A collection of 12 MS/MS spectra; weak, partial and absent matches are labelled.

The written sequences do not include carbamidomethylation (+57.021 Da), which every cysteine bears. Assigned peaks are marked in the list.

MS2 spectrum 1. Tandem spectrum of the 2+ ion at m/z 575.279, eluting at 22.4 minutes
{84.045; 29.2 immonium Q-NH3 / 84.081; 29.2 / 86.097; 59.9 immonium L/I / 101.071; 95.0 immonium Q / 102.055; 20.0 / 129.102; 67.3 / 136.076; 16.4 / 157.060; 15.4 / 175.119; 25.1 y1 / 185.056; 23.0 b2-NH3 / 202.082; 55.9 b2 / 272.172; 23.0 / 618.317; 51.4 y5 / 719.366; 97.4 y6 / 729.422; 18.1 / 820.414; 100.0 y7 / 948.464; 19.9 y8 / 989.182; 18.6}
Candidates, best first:
  SNQTTTDNLR (almost certain)

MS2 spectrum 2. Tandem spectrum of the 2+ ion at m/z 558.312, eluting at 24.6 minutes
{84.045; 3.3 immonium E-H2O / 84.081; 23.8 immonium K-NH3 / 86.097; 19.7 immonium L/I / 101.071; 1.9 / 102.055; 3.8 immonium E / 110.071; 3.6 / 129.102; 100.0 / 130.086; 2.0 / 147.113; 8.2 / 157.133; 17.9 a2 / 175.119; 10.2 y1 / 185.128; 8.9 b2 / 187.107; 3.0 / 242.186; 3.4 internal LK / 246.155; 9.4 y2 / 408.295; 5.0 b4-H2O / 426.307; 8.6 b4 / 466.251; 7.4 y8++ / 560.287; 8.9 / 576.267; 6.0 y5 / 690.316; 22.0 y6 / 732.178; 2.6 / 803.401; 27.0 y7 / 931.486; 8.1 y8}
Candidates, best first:
  ALKLNSNEAR (almost certain)

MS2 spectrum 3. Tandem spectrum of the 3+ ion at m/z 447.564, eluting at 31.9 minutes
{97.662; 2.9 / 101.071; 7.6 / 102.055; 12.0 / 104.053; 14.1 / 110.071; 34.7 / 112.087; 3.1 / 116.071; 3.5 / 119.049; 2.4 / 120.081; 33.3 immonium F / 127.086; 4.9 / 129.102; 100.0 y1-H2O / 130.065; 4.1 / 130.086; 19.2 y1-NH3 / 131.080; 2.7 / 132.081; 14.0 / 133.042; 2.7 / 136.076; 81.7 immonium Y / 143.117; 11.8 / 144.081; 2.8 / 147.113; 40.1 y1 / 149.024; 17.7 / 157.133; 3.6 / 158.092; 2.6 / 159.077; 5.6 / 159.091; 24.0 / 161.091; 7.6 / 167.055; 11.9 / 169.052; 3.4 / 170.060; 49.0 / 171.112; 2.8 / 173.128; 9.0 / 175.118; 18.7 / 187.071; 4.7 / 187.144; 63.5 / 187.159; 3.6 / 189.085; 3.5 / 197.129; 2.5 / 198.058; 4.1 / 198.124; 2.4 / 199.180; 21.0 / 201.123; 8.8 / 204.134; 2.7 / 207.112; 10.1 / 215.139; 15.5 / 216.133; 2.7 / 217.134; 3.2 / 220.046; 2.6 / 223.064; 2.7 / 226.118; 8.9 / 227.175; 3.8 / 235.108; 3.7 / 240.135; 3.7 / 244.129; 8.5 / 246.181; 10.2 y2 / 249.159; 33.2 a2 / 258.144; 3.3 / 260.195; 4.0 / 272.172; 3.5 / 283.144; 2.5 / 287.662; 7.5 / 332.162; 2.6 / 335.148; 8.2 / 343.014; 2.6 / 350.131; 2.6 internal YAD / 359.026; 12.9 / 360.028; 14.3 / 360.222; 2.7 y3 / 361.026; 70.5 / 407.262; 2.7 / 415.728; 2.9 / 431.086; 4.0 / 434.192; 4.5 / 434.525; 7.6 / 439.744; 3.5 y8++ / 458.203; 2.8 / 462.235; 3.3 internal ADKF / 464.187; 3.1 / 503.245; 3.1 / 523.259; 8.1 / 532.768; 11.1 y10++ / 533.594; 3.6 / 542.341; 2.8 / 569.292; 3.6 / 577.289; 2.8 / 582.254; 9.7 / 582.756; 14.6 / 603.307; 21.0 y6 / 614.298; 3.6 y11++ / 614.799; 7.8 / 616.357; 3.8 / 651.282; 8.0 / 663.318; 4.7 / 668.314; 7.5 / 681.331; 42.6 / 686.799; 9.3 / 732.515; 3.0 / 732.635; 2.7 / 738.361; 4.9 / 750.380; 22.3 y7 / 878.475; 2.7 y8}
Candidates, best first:
  LYADKFGADNVK (almost certain)

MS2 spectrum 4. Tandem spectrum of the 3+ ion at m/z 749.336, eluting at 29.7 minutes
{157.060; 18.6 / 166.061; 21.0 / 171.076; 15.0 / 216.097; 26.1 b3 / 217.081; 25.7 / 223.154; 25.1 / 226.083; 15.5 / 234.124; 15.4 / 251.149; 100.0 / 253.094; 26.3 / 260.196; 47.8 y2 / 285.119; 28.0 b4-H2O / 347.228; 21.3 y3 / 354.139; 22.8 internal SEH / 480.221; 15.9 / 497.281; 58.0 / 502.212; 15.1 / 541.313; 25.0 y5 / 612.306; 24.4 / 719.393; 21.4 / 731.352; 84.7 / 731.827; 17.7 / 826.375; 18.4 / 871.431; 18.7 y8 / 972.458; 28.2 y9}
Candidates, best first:
  AGSSEFDSEHNLTSNEGHSLK (highly likely)

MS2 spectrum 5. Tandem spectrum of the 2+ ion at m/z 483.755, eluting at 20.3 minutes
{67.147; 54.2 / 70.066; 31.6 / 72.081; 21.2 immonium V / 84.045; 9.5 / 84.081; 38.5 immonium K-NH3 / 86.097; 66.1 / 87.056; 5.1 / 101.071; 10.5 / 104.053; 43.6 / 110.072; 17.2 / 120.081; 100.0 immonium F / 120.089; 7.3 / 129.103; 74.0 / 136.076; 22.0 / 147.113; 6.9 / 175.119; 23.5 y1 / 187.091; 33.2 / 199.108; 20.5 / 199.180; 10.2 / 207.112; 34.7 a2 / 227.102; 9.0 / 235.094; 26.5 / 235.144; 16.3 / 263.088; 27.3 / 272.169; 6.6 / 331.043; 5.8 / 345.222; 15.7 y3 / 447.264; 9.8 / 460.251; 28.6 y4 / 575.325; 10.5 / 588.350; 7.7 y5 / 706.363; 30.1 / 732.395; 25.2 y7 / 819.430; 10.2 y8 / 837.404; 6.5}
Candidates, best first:
  FSGSKDVAR (almost certain)

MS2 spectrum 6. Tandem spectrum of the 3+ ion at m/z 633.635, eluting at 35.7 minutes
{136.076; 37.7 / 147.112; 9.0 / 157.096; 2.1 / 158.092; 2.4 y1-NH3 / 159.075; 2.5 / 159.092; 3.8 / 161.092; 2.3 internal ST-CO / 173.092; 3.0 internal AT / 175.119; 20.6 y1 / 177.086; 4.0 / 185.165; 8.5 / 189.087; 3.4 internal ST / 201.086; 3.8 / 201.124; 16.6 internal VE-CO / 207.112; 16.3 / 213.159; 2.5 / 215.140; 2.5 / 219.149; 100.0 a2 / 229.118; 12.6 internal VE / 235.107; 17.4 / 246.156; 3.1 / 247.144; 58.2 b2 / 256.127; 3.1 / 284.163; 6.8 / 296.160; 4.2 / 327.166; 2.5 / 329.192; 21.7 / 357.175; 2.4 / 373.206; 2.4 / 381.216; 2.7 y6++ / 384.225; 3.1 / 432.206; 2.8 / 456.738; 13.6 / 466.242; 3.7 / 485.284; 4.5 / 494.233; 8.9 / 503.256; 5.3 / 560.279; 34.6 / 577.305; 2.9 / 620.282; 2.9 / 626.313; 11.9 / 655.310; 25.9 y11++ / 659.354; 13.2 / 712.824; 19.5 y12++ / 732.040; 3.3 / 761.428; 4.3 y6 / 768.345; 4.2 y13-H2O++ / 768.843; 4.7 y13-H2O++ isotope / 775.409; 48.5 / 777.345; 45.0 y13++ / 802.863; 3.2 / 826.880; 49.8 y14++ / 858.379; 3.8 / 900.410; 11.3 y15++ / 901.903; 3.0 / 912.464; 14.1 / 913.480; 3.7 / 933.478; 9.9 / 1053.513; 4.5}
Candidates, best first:
  VFVEDCATTDLESTRR (highly likely)

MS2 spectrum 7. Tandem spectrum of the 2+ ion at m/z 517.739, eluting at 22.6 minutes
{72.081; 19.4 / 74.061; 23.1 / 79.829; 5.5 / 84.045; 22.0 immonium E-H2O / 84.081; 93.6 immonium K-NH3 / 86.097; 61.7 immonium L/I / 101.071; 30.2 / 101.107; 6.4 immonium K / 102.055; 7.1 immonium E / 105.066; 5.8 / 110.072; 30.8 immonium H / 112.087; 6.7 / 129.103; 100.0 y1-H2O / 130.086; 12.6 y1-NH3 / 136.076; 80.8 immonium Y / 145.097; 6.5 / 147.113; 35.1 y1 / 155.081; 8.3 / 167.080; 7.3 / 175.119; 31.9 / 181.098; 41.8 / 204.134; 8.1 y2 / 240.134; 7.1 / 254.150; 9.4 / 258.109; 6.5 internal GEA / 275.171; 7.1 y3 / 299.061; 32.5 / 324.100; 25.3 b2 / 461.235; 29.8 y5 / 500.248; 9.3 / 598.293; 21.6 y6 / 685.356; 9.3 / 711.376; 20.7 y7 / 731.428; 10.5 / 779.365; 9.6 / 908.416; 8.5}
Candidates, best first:
  YCLHGEAGK (almost certain)

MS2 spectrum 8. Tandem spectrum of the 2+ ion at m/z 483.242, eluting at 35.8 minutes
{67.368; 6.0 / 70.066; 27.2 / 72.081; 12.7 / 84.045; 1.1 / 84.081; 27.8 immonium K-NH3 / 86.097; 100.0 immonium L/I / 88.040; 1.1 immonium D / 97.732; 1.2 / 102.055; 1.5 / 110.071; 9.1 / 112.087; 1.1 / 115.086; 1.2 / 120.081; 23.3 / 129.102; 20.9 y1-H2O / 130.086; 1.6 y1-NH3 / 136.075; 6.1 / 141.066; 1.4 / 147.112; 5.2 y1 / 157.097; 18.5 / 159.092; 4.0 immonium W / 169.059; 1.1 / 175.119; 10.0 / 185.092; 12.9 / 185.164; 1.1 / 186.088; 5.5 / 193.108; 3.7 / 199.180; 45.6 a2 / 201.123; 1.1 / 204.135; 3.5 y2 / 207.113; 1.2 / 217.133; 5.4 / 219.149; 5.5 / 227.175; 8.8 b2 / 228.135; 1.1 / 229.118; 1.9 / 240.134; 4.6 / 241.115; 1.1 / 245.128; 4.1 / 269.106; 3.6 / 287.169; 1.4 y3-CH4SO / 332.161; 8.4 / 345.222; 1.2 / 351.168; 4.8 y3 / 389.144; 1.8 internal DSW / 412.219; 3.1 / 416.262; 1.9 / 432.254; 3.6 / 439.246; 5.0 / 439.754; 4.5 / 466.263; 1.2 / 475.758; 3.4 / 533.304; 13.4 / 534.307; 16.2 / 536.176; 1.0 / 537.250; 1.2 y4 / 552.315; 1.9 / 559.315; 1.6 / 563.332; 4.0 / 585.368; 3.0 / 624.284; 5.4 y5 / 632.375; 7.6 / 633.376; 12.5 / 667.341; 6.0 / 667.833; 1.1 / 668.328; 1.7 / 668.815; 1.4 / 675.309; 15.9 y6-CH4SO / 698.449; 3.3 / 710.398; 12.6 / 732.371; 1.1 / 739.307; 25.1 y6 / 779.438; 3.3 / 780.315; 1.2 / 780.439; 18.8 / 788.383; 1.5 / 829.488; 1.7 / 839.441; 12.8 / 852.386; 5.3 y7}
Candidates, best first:
  LIDSWM(ox)GK (almost certain)

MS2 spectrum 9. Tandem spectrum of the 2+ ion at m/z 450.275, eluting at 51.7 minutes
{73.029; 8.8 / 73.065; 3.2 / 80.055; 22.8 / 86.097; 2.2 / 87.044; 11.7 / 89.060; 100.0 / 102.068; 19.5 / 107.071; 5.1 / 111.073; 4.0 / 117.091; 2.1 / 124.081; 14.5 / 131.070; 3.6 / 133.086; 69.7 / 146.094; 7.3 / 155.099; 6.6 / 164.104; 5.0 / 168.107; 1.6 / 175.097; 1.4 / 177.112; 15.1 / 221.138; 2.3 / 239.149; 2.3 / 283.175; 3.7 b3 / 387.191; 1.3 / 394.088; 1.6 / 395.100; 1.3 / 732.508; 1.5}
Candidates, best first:
  KGPSVQKR (about even)

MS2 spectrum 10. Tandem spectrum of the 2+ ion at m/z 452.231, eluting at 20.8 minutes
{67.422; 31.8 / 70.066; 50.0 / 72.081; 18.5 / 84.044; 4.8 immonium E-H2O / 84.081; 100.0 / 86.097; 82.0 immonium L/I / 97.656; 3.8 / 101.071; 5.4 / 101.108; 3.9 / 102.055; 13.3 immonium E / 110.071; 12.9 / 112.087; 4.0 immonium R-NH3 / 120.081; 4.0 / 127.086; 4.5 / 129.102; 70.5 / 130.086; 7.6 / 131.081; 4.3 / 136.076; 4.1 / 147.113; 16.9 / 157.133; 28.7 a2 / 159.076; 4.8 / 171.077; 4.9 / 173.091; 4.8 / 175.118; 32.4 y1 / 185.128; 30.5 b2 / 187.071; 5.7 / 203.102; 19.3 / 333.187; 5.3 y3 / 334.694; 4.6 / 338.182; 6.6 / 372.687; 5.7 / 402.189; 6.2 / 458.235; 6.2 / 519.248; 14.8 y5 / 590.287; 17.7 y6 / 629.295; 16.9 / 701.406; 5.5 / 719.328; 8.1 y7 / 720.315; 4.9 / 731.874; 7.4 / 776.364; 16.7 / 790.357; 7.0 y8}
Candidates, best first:
  LAEAGETGR (almost certain)

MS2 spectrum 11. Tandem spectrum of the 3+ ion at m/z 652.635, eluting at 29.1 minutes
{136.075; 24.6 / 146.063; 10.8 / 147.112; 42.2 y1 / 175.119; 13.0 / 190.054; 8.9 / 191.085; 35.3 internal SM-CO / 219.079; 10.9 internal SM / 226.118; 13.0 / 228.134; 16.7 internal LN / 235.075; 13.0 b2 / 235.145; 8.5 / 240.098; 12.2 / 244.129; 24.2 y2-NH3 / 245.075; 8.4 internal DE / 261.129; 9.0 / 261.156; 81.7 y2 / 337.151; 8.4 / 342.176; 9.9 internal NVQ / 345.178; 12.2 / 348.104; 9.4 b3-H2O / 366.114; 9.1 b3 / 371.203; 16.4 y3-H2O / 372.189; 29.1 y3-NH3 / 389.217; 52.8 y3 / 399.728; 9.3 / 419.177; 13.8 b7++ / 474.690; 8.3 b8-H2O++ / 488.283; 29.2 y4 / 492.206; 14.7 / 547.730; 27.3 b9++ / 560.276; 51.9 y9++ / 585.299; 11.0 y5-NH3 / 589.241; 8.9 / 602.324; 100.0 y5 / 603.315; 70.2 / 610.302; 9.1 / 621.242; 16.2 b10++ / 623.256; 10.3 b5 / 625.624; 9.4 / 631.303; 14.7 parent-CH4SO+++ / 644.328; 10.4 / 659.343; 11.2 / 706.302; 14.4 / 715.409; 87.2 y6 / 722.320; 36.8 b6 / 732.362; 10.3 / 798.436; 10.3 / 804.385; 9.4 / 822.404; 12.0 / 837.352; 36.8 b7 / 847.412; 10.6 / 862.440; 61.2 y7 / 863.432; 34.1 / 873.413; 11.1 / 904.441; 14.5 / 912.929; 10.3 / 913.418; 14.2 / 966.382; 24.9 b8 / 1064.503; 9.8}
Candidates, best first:
  M(ox)SMKEVDEQM(ox)LNVQNK (more likely than not)
  MSM(ox)KEVDEQM(ox)LNVQNK (less likely)

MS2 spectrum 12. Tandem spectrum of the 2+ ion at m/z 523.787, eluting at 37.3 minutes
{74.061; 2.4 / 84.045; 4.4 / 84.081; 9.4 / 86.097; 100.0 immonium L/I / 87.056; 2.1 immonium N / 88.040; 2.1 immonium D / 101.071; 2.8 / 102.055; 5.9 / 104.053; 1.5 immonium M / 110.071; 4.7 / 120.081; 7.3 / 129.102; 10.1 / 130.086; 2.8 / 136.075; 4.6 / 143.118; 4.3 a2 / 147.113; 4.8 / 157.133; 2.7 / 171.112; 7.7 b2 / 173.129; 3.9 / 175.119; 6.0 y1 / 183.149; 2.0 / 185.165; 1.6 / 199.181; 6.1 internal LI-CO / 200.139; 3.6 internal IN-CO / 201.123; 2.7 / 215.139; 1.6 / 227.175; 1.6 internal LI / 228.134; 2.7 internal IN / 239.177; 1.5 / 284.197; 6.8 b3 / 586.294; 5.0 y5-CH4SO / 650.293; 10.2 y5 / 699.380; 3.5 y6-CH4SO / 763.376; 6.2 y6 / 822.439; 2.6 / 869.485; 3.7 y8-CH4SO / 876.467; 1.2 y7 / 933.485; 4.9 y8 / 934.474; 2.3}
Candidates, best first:
  IGLINDM(ox)VR (almost certain)

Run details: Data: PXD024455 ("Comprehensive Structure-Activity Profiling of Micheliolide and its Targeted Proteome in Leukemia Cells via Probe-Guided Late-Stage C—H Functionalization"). The sample was sourced from Homo sapiens. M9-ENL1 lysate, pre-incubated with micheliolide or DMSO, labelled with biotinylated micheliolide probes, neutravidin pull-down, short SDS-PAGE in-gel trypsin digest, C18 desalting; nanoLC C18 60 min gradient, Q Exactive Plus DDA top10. Sample details: strain: M9-ENL1; material: cell lysate; extract: neutravidin pull-down with biotinylated micheliolide probe. Protease used: trypsin. MS/MS on Q Exactive Plus, fragmentation by HCD.